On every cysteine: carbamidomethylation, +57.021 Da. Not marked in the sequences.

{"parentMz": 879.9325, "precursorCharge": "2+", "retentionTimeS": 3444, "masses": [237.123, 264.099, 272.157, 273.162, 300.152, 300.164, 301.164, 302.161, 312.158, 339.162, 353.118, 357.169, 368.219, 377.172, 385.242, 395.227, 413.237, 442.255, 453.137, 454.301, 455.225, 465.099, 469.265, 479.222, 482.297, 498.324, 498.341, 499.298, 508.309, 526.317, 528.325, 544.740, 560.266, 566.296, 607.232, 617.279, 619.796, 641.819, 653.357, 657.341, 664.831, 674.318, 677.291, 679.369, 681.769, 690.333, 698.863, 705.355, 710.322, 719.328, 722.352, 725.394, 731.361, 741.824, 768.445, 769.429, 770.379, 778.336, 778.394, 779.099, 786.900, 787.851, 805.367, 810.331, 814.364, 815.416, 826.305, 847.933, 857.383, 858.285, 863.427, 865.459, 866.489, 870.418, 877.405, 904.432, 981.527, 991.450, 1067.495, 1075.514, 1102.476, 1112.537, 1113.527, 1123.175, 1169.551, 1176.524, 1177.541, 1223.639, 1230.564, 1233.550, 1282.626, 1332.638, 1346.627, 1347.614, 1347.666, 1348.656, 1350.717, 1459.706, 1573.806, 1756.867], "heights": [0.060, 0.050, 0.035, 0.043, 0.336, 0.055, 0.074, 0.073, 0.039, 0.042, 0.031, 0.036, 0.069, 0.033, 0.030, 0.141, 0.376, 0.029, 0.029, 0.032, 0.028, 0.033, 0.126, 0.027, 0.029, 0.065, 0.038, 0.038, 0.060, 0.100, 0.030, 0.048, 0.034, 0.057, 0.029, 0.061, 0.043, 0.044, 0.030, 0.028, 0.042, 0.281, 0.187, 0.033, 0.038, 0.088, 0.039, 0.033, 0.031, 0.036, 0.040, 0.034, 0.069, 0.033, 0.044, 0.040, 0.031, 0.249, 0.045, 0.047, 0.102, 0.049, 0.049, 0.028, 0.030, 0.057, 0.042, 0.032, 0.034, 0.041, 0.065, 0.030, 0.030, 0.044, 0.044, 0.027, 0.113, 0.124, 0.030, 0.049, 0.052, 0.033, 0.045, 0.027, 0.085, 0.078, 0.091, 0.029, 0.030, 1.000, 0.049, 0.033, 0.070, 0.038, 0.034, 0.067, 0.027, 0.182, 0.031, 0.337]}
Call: GEILIGGQNVTM[+15.9949]GYYK [secure]
Theoretical neutral mass: 1757.8658 Da
Backbone bonds with an ion: 9 of 15
Protein match: long-chain-fatty-acid--CoA ligase (ACSL3, F1MEX9)
Position in protein: 526-541
Measured neutral mass: 1757.850 Da
Fragment assignments: 272.16 a3 | 300.15 b3 | 385.24 a4 | 395.23 b4-H2O | 413.24 b4 | 455.23 y3-H2O | 498.32 a5 | 508.31 b5-H2O | 526.32 b5 | 617.28 y11²⁺ | 677.29 y5 | 778.34 y6 | 778.39 y14-NH3²⁺ | 786.90 y14²⁺ | 847.93 parent-CH4SO²⁺ | 877.41 y7 | 981.53 b10 | 991.45 y8 | 1102.48 y9-NH3 | 1169.55 y11-CH4SO | 1176.52 y10 | 1233.55 y11 | 1282.63 y12-CH4SO | 1346.63 y12 | 1459.71 y13

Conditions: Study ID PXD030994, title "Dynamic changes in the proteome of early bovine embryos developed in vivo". The sample originates from Bos taurus. Sample conditions: strain: Holstein (donor dams); material: pooled embryos; setting: developed in vivo; time: blastocyst. Digested with trypsin. Spectrometer: timsTOF Pro.